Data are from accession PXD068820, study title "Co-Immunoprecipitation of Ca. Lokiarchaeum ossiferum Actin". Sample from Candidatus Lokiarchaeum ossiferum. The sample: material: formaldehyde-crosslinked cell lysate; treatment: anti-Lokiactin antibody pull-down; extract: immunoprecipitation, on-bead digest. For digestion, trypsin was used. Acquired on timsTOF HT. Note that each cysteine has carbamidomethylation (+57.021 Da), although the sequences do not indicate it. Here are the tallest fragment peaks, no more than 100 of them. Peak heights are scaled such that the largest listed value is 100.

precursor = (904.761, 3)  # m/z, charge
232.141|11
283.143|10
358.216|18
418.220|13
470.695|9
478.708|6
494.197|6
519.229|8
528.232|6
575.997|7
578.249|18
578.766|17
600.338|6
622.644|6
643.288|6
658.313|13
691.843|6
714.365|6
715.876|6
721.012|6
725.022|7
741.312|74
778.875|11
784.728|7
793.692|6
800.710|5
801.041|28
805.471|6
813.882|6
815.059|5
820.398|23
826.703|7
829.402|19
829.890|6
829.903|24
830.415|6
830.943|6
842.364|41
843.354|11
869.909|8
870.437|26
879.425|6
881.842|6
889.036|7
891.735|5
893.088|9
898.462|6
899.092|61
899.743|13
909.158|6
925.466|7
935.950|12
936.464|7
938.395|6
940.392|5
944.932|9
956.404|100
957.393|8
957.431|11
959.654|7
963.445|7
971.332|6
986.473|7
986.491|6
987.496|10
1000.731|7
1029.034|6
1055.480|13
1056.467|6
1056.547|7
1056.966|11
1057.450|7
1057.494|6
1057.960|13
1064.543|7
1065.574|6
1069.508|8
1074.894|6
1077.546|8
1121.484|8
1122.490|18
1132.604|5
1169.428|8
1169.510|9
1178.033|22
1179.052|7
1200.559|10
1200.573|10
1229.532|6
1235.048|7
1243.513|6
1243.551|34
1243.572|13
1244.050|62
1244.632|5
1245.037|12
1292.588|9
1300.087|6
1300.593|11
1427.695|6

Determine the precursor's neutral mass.
2711.261 Da, from (m/z − 1.00728) × 3.

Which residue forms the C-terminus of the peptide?
Arginine (R)

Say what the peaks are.
232.141: y2, 418.220: y3, 578.249: y4, 741.312: y5, 842.364: y6, 956.404: y7, 478.708: y7^2+, 1055.480: y8, 528.232: y8^2+, 578.766: y9^2+, 643.288: y10^2+, 1056.966: y17^2+, 1121.484: y18^2+, 1178.033: y19^2+, 1243.551: y20^2+, 1300.087: y21^2+, 358.216: b3, 600.338: b5, 925.466: b8, 1427.695: b12, 714.365: b12^2+, 778.875: b13^2+, 829.402: b14^2+, 935.950: b16^2+, 986.473: b17^2+, 938.395: y7-H2O, 519.229: y8-H2O^2+, 1169.510: y19-NH3^2+, 1235.048: y20-NH3^2+, 820.398: b14-H2O^2+, 899.092: parent-NH3^3+, 829.903: b14^2+ isotope, 1244.050: y20^2+ isotope, 1300.593: y21^2+ isotope

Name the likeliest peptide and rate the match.
ILMLEGMHPEYIETVNTYCWGR
Chance of being right: 99%

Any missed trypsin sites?
No missed cleavages.

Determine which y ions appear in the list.
y2, y3, y4, y5, y6, y7, y8, y9, y10, y17, y18, y19, y20 and y21.

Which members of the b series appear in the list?
b3, b5, b8, b12, b13, b14, b16 and b17.

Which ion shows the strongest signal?
The annotation at m/z 956.404 is y7, which stands for the last 7 residues (NTYCWGR), charge 1+.